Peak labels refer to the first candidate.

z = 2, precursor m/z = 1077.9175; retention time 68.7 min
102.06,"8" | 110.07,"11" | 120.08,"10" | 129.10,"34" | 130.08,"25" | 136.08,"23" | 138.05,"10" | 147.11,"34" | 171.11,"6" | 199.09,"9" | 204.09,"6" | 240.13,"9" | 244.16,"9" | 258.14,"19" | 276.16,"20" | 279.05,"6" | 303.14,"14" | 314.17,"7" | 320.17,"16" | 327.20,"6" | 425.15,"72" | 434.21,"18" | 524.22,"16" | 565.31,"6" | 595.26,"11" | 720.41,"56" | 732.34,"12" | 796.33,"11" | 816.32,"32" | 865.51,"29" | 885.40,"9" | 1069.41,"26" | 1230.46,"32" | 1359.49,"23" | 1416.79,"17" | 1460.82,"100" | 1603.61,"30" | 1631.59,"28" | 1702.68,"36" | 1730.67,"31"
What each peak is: y1 +K at 147.11, y2 +E at 276.16, y3 +C[Methylthio] at 425.15, y4 +V at 524.22, y5 +A at 595.26, y7 +SN at 796.33, b2 +YR at 320.17, b3 +N at 434.21, b6 +PSN at 732.34, b10 at 1230.46, b11 +E at 1359.49, b14^2+ +SNA at 816.32, b15 +V at 1730.67, y1-H2O at 129.10, y1-NH3 at 130.08, y2-H2O at 258.14, b2-NH3 at 303.14, precursor-NH3^2+ at 1069.41, AV internal at 171.11, C[Methylthio]E internal at 279.05, E immonium at 102.06, Y immonium at 136.08
Assignment: YRNPSNC[Methylthio]YGEESNAVC[Methylthio]EK
Estimated confidence: almost certain
Modified residues: methylthio (MMTS) blocking on C7 and methylthio (MMTS) blocking on C16
Formula: C86H131N25O32S4
Theoretical neutral mass: 2153.8275 Da
Bonds covered: 10 of 17
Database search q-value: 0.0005
Protein match: Alpha-2-macroglobulin (A2M, Q7SIH1)
Residues: 272-289
Species: Bos taurus
Observed mass: 2153.820 Da
Order not fixed by the main ion series: Y1-R2, P4-N6, C7-E10, S12-N13

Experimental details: Species sampled: Campylobacter jejuni subsp. jejuni 81116. Sample conditions: strain: 81116; genome: CP000814; material: cells; extract: periplasmic proteins (osmotic shock, TCA precipitation); medium: BHI with 5% fetal bovine serum; time: 16-18 h; setting: microaerobic, 37 °C. Proteolysis: trypsin. Spectrometer: Q Exactive.